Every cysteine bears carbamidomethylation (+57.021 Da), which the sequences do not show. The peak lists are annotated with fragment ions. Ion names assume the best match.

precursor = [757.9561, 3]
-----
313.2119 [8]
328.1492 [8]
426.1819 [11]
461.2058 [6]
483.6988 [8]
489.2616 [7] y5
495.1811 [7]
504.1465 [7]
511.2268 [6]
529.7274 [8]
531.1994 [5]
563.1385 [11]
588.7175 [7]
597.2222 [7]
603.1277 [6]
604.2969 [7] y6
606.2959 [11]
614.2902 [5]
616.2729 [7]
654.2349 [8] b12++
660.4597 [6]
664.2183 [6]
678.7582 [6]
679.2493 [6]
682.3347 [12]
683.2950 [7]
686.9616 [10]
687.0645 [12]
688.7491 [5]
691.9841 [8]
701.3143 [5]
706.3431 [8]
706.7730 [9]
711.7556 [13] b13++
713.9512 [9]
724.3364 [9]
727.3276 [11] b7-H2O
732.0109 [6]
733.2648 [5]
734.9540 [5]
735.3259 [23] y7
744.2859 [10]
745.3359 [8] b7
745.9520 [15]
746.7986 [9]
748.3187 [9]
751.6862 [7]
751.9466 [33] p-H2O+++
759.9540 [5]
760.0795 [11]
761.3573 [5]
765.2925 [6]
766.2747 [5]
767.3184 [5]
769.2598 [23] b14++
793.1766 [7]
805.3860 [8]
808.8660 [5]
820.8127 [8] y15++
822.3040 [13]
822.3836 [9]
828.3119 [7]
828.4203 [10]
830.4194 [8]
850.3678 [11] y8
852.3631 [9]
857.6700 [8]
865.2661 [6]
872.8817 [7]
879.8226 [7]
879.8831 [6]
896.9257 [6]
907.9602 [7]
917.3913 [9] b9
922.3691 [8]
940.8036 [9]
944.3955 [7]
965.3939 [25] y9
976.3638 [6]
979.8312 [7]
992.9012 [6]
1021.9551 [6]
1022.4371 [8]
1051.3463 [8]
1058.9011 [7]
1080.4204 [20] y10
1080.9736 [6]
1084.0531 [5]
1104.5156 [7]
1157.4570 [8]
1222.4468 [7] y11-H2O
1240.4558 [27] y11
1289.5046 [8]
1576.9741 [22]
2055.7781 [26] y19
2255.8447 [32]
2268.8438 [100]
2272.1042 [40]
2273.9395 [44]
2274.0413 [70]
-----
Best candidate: DTDKDGLGDDCDDDMDGDGLK (confidence 0.99)
Calculated mass: 2270.8427 Da | Precursor mass error: +1.7 ppm | Share of listed intensity explained: 23% | Bonds covered: 11 of 20 | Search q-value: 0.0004 | Stretches of unproven order: D1-T2, D3-G6, G8-D9, G17-K21

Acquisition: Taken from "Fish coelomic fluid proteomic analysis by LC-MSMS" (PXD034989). The sample: organism: Oncorhynchus mykiss. Proteolytic enzyme: trypsin. Tandem mass spectra were obtained on timsTOF Pro.